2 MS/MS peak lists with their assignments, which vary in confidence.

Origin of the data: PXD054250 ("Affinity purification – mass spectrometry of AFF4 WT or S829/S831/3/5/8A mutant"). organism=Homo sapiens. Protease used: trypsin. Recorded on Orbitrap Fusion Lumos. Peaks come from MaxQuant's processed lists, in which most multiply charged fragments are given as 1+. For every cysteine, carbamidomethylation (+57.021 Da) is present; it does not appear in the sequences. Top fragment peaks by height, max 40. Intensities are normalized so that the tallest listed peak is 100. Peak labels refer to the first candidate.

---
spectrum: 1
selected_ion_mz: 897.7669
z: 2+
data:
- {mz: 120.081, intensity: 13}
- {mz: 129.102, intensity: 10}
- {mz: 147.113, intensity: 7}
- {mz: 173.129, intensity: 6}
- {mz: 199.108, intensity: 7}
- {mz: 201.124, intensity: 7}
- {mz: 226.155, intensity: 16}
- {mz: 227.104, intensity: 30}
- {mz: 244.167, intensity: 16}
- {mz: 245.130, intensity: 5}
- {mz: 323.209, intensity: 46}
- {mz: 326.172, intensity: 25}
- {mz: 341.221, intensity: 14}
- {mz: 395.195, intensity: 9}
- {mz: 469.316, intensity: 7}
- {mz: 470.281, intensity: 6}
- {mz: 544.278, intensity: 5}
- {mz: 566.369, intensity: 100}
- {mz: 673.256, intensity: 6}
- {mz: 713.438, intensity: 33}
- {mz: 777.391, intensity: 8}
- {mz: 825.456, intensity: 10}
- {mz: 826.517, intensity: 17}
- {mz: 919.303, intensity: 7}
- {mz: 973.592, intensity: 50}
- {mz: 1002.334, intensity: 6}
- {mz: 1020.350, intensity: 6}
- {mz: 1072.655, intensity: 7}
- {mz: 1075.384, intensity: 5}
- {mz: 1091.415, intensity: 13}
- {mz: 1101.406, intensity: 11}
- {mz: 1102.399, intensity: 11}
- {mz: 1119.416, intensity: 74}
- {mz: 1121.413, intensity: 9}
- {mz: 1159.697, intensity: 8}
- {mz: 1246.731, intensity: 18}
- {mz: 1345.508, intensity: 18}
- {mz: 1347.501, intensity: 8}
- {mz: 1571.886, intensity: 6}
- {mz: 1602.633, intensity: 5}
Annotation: no assignments
Proposed peptides: no peptide assigned
Neutral mass: 1793.519 Da

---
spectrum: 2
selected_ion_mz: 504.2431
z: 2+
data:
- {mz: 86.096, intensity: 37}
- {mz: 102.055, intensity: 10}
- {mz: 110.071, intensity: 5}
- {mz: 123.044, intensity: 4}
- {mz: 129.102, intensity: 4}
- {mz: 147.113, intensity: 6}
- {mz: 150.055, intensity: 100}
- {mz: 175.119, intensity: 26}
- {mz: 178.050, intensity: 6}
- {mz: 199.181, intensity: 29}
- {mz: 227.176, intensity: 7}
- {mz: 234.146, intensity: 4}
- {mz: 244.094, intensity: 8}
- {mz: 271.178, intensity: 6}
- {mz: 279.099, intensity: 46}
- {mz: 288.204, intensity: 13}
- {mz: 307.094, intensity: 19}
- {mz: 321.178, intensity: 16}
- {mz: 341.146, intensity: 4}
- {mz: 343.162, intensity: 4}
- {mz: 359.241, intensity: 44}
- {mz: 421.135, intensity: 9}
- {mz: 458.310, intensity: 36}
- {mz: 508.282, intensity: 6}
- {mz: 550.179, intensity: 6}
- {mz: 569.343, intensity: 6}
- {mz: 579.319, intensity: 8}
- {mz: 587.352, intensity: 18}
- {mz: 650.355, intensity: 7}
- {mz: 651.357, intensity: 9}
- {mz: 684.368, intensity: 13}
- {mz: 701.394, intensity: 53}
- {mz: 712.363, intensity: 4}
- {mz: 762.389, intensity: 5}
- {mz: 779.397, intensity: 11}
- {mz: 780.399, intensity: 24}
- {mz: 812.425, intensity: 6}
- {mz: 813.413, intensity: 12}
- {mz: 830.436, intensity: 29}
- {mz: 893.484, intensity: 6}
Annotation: no assignments
Proposed peptides: no reliable match
Neutral mass: 1006.472 Da